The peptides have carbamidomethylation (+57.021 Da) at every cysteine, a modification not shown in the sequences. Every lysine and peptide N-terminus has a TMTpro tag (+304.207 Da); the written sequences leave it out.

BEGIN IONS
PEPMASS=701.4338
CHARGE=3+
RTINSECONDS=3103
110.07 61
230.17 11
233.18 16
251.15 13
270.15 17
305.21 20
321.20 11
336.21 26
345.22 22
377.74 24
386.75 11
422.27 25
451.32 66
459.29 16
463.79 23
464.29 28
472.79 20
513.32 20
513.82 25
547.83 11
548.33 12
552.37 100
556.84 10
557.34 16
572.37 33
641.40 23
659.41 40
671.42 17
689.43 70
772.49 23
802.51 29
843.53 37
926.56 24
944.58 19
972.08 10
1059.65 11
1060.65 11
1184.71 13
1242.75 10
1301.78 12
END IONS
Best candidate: PGISLATVSAVLHTK 0.99
Mods: only the fixed ones
Theoretical neutral mass: 2101.2756 Da
Share of listed intensity explained: 68%
Backbone bonds with an ion: 11 of 14
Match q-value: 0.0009
Protein match: Integrator complex subunit 9 (INTS9, Q9NV88)
Protein positions: 533-547
Taxon: Homo sapiens
Observed mass: 2101.280 Da
Fragment matches: 451.32: y1 +K, 552.37: y2 +T, 689.43: y3 +H, 345.22: y3^2, 802.51: y4 +L, 1059.65: y7 +SAV, 459.29: b2 +PG, 572.37: b3 +I, 659.41: b4 +S, 772.49: b5 +L, 843.53: b6 +A, 944.58: b7 +T, 671.42: y3-H2O, 336.21: y3-H2O^2, 1242.75: y9-NH3, 641.40: b4-H2O, 926.56: b7-H2O, 251.15: int. LH, 110.07: immonium H, 305.21: cleaved tag, 1060.65: y7 iso1

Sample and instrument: The sample material stems from Homo sapiens. Recorded for this sample: material: cells; health: childhood B cell precursor acute lymphoblastic leukemia; extract: soluble protein after heat treatment; fraction: 56. Digestion protease: trypsin. The measurements used Q Exactive HF as the mass spectrometer and HCD for fragmentation.